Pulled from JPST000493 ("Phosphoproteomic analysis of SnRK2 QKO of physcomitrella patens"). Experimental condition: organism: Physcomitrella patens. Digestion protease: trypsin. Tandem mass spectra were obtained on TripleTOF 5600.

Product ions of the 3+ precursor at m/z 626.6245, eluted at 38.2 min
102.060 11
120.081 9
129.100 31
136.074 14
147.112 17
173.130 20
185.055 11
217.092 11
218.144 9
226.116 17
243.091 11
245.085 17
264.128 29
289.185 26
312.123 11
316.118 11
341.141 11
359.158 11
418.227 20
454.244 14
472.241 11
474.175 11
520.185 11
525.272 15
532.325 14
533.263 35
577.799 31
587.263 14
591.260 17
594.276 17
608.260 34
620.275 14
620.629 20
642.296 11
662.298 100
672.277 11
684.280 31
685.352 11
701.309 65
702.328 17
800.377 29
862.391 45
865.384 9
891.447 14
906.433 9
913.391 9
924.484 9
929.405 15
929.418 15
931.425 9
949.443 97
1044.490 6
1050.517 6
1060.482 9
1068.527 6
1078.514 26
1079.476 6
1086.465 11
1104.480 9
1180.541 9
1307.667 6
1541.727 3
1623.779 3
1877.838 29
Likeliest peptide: DDKIDNVESSLEDEAAK (firm)
Mods: none
Elemental formula: C76H124N20O35
Intensity explained: 45%
Bonds covered: 11 of 16
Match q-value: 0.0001
Neutral mass: 1876.852 Da
Residues whose order the peaks leave open: D1-K3, S9-L11
Peaks accounted for: y1 (147.112) | y3 (289.185) | b3-18 (341.141) | b3 (359.158) | y4 (418.227) | b4 (472.241) | y5 (533.263) | b5 (587.263) | prec-18^3 (620.629) | y6 (662.298) | b6-17 (684.280) | b6 (701.309) | b7 (800.377) | b8 (929.418) | y9-18 (931.425) | y9 (949.443) | y10-18 (1060.482) | b10-17 (1086.465)